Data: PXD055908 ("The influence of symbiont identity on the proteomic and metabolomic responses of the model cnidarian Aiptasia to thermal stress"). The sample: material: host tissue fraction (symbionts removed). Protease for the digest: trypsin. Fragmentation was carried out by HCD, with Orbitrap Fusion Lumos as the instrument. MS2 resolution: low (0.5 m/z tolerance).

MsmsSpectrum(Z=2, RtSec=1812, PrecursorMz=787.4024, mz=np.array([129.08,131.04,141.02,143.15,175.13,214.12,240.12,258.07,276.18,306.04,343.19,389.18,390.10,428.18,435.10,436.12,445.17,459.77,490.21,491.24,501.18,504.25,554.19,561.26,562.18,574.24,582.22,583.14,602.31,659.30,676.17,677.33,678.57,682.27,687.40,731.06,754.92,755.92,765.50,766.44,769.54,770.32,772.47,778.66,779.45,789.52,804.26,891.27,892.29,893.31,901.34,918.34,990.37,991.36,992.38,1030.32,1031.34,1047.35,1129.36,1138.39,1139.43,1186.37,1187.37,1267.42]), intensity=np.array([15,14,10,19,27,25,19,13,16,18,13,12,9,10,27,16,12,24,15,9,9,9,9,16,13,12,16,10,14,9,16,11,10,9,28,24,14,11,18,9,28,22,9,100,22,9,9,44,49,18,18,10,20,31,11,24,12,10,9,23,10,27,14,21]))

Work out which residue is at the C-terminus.
Arginine, symbol R.

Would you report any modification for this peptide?
Nope.

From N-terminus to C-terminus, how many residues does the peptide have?
Residue count: 14.

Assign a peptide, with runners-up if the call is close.
* LSGIGVENTEENRR | 99%

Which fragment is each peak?
y1 (175.13), y3 (445.17), y4 (574.24), y6 (804.26), y7 (918.34), y7²⁺ (459.77), y8 (1047.35), y10²⁺ (602.31), y12²⁺ (687.40), y13²⁺ (731.06), b3 (258.07), b5 (428.18), b3-H2O (240.12), a4 (343.19), precursor-H2O²⁺ (778.66)

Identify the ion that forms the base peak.
m/z 778.66, ion precursor-H2O²⁺, the whole peptide after loss of water.

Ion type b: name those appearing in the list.
b3 and b5.

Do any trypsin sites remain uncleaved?
It contains 1, located after R13.